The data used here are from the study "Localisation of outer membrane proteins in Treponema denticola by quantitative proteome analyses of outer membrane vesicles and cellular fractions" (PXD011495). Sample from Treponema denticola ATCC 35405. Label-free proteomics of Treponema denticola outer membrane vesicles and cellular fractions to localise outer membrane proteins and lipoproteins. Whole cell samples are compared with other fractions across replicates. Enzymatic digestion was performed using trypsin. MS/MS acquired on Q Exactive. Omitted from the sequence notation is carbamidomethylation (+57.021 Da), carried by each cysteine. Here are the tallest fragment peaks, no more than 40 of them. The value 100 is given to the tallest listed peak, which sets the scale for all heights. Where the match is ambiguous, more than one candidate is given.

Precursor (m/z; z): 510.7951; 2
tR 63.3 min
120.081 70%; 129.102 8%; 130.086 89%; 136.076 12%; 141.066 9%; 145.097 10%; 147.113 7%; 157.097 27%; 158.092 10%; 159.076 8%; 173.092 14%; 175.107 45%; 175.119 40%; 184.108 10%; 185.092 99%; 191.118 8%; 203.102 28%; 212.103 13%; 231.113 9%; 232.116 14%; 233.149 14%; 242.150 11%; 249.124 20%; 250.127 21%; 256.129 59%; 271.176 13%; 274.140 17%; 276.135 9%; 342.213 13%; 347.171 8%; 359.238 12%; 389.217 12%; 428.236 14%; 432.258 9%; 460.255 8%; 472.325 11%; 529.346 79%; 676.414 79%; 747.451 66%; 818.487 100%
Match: TTAAFGLALR
ID confidence: 99%
Mods: none; Precursor error: -0.7 ppm; Backbone bonds with an ion: 7 of 9; Taxon: Treponema denticola; Order not shown by the fragments: A8-L9
Matched peaks: 175.119 is y1; 359.238 is y3; 472.325 is y4; 529.346 is y5; 676.414 is y6; 747.451 is y7; 818.487 is y8; 203.102 is b2; 274.140 is b3; 158.092 is y1-17; 271.176 is y2-17; 342.213 is y3-17; 185.092 is b2-18; 256.129 is b3-18; 175.107 is a2; 145.097 is internal TA-28; 173.092 is internal TA; 242.150 is internal GLA; 276.135 is internal AFG; 347.171 is internal AAFG; 389.217 is internal AFGL; 120.081 is Imm-F